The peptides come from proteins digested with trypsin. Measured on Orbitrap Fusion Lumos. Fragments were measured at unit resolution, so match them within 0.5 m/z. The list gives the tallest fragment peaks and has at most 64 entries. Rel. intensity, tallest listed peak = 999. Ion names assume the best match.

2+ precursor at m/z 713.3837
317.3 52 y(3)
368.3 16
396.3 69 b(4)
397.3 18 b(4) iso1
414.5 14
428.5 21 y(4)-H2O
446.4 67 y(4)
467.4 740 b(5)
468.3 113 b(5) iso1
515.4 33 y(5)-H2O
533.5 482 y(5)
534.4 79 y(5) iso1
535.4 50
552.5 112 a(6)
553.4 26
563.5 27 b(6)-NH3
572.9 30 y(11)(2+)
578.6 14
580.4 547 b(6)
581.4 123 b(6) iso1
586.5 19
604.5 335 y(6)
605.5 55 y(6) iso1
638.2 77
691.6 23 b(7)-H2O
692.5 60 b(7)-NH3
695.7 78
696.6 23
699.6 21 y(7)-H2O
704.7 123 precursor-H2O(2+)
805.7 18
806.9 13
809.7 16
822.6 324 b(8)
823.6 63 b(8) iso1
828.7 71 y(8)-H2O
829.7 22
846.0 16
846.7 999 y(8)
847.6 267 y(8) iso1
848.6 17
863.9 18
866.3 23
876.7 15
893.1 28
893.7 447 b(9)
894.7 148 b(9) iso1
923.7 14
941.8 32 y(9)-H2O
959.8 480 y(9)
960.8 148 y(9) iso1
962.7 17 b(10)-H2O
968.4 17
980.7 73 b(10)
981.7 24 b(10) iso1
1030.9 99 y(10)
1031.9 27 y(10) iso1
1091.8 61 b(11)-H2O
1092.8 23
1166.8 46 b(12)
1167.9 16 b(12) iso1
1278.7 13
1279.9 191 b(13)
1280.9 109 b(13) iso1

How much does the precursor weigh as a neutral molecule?
1424.753 Da, calculated as (m/z − 1.00728) × 2.

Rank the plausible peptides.
(-17.03)-QGINAIELASEGLK 0.99